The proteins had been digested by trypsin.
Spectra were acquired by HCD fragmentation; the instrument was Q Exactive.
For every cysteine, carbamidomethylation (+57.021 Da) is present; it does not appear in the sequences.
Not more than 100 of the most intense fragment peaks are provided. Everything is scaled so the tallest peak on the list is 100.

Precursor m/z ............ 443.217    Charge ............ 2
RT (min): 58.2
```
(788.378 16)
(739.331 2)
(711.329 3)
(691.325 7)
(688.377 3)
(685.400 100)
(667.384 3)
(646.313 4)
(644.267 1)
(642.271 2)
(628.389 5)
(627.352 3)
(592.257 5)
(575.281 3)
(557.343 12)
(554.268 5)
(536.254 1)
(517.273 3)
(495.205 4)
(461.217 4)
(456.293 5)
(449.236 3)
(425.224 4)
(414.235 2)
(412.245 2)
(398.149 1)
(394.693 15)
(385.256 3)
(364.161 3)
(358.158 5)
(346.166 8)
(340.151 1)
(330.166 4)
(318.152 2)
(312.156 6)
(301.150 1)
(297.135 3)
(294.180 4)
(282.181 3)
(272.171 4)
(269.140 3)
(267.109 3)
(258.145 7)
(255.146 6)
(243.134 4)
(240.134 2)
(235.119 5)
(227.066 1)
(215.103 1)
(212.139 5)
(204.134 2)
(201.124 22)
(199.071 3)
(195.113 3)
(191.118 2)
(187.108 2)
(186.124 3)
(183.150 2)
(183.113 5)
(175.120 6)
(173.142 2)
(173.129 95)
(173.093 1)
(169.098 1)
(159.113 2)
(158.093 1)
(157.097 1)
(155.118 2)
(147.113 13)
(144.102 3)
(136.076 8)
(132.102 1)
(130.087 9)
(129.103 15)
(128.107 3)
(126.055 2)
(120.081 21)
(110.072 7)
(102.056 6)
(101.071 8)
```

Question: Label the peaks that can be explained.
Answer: 102.056 -> immonium E, 110.072 -> immonium H, 120.081 -> immonium F, 129.103 -> y1-18, 130.087 -> y1-17, 147.113 -> y1, 195.113 -> b2, 294.180 -> y2, 346.166 -> y5^2+, 364.161 -> int(PHE), 394.693 -> y6^2+, 398.149 -> int(HEM), 425.224 -> y3, 461.217 -> b4, 495.205 -> int(PHEM), 536.254 -> y4-18, 554.268 -> y4, 592.257 -> b5, 642.271 -> int(PHEMF), 691.325 -> y5, 711.329 -> a6, 739.331 -> b6, 788.378 -> y6

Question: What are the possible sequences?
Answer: PPHEMFK [confident, 99%]